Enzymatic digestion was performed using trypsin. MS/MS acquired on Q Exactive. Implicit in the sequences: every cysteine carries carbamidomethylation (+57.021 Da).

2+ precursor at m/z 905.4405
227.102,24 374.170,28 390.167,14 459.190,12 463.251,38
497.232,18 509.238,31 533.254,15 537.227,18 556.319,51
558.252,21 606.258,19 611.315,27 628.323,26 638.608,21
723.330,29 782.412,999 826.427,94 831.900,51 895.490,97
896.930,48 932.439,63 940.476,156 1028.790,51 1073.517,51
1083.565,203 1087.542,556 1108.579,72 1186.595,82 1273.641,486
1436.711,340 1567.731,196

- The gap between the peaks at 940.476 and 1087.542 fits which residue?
  The peaks are 147.066 apart, matching phenylalanine (F) with residue mass 147.068.

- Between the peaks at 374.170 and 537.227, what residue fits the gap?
  gap=163.057; residue=tyrosine (Y); residue mass=163.063

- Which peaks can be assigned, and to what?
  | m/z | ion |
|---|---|
| 463.251 | y4 |
| 826.427 | y7 |
| 940.476 | y8 |
| 1087.542 | y9 |
| 1186.595 | y10 |
| 1273.641 | y11 |
| 1436.711 | y12 |
| 831.900 | y14++ |
| 374.170 | b3 |
| 537.227 | b4 |
| 723.330 | b6 |
| 628.323 | y11-H2O++ |
| 606.258 | b5-H2O |
| 509.238 | a4 |
| 896.930 | precursor-NH3++ |
| 227.102 | PE internal |
| 390.167 | PEY internal |

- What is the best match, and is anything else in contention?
  1. FPEYSVFNSYLSQTK | secure, 99%

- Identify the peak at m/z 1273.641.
  The peak at m/z 1273.641 is the ion y11, which here means the last 11 residues (SVFNSYLSQTK), charge 1+.

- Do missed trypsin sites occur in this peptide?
  None present.

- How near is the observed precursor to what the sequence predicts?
  By calculation the m/z is 905.4383, which means an error of +2.4 ppm.